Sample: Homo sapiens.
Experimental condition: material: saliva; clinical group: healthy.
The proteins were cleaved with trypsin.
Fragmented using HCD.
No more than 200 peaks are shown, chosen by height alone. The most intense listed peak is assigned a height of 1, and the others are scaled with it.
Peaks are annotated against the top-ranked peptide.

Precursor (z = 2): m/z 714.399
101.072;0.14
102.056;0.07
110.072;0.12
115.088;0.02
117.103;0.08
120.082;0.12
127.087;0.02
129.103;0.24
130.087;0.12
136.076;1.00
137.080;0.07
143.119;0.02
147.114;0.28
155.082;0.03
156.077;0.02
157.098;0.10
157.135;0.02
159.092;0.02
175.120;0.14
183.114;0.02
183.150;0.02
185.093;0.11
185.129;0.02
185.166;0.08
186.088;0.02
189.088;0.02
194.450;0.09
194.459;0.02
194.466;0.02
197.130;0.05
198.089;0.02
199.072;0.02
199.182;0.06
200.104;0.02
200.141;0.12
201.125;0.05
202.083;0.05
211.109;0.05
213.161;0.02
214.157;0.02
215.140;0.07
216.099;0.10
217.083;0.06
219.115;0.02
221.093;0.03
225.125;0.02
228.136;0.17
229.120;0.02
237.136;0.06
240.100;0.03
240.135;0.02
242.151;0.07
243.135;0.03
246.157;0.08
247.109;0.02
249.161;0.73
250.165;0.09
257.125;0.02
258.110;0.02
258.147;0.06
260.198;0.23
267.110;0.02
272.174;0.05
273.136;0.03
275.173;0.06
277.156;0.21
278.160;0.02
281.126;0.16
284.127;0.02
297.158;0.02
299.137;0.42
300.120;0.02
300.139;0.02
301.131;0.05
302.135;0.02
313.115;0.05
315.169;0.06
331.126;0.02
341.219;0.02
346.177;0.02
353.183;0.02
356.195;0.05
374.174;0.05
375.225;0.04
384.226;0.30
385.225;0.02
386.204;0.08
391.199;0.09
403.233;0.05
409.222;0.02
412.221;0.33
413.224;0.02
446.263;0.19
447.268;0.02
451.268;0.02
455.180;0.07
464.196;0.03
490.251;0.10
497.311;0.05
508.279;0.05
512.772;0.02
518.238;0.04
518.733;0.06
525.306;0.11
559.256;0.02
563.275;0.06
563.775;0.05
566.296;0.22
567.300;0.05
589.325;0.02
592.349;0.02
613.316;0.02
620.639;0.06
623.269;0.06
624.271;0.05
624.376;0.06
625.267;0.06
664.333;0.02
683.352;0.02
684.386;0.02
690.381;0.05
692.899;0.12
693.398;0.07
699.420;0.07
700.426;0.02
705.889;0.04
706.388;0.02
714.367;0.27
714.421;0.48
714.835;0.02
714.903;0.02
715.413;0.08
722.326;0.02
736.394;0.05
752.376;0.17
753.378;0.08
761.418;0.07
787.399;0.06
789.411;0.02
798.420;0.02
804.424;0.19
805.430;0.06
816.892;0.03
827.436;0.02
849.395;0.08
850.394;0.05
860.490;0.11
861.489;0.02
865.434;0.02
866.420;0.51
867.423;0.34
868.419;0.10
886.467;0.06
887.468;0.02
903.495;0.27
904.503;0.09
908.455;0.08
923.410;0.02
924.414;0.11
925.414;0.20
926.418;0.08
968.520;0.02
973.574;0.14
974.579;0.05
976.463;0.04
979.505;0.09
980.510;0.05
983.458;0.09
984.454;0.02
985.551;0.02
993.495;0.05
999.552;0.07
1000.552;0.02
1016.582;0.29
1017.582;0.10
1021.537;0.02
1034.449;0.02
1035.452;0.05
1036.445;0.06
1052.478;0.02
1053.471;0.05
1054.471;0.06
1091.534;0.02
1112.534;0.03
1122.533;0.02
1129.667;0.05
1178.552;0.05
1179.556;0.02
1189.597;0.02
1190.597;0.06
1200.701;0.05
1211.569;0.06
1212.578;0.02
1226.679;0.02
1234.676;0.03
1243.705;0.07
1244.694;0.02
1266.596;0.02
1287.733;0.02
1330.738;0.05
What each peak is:
m/z 102.056: Imm-E
m/z 129.103: y1-H2O+
m/z 130.087: y1-NH3+
m/z 147.114: y1+
m/z 157.098: a2+
m/z 185.093: b2+
m/z 260.198: y2+
m/z 281.126: b3-H2O+
m/z 297.158: internal SNI-H2O
m/z 299.137: b3+
m/z 300.139: b3+ isotope
m/z 315.169: internal SNI
m/z 341.219: internal NIL
m/z 384.226: a4+
m/z 412.221: b4+
m/z 413.224: b4+ isotope
m/z 446.263: y4+
m/z 447.268: y4+ isotope
m/z 497.311: a5+
m/z 508.279: b5-NH3+
m/z 525.306: b5+
m/z 624.376: b6+
m/z 690.381: y6+
m/z 705.889: prec-NH3++
m/z 706.388: prec-NH3++ isotope
m/z 787.399: y7-NH3+
m/z 804.424: y7+
m/z 805.430: y7+ isotope
m/z 886.467: y8-NH3+
m/z 887.468: y8-NH3+ isotope
m/z 903.495: y8+
m/z 904.503: y8+ isotope
m/z 999.552: y9-NH3+
m/z 1000.552: y9-NH3+ isotope
m/z 1016.582: y9+
m/z 1017.582: y9+ isotope
m/z 1129.667: y10+
m/z 1226.679: y11-NH3+
m/z 1243.705: y11+
m/z 1330.738: y12+
Proposed peptide: PSNILVNSR[Deamidated]GEIK
ID confidence: good
Calculated mass: 1426.7780 Da
Explained intensity: 29%
Backbone bonds with an ion: 10 of 12
Order not fixed by the main ion series: S8-R9, G10-E11
Another precursor seems to contribute: YGSEQEFVDDLK (2+, m/z 715.33): b2+ 221.093, y3+ 375.225, y4+ 490.251, y5+ 589.325, y6+ 736.394, y7+ 865.434, y8+ 993.495, y9+ 1122.533, y11+ 1266.596